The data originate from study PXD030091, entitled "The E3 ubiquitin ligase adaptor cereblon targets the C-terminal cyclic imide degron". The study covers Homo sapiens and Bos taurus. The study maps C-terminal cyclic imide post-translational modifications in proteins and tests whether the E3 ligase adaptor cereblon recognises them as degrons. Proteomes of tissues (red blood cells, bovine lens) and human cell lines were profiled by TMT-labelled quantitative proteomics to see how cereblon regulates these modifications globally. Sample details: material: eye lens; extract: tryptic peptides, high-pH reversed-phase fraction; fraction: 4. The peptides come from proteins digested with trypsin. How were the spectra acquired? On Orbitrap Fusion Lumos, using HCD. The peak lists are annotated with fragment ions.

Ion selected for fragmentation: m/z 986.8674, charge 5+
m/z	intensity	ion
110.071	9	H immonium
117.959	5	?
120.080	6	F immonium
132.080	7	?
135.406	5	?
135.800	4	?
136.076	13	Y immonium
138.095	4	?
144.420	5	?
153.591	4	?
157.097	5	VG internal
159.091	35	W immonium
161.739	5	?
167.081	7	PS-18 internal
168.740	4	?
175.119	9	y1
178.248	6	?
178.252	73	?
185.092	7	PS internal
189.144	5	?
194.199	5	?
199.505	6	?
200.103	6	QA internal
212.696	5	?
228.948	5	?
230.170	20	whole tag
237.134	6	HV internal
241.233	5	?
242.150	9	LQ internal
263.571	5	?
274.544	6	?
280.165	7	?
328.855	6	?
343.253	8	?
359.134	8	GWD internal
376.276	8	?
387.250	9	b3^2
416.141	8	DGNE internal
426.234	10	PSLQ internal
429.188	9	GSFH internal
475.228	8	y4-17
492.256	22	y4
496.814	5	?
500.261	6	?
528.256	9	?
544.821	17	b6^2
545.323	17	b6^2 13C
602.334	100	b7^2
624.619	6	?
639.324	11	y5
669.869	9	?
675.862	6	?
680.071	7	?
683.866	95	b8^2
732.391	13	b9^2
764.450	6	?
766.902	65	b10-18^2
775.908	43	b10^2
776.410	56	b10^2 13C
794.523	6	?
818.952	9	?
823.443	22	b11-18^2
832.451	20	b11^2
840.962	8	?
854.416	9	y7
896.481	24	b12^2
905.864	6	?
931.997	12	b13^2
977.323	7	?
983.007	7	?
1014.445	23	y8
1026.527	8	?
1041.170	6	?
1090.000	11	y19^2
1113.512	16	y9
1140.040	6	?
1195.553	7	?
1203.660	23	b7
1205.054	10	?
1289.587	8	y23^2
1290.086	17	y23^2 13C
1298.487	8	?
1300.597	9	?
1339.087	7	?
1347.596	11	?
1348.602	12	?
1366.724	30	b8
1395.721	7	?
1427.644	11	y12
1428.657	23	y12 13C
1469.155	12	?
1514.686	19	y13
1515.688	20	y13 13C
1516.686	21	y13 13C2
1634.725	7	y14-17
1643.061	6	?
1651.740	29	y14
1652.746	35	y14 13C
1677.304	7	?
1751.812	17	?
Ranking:
  [+229.1629]-K[+229.1629]GELSDDYPSLQAMGWDGNEVGSFHVHSGAWVC[+57.0215]SQFPGYR picked at isotope +1 55%
  [+229.1629]-K[+229.1629]GELSDDYPSLQAMGWDGN[+0.9840]EVGSFHVHSGAWVC[+57.0215]SQFPGYR 20%
Measured neutral mass: 4929.301 Da (M+1 peak)